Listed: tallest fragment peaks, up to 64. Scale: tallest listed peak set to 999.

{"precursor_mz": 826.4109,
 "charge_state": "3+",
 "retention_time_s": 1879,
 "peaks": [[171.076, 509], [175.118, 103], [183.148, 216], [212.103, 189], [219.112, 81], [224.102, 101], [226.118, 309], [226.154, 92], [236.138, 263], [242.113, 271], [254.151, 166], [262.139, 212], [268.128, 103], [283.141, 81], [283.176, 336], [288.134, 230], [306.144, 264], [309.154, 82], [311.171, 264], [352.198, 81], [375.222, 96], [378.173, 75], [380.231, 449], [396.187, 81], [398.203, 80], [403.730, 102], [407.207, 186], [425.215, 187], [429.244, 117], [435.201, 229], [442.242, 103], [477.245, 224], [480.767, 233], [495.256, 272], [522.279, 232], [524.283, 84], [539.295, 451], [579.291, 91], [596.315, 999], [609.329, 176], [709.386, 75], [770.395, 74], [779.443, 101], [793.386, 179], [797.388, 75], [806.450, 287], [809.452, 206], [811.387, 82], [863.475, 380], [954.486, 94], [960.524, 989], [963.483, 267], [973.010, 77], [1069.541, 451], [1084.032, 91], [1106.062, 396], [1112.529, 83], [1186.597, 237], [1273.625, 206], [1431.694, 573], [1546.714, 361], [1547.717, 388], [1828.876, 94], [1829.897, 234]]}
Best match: none found
Precursor neutral mass: 2476.211 Da

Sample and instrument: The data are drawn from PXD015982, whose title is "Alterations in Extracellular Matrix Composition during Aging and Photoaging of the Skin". This one is from Homo sapiens. The sample: material: skin, hip; extract: insoluble ECM fraction (CNBr digest). The digesting enzyme was trypsin. Analysis was carried out on LTQ Orbitrap Velos.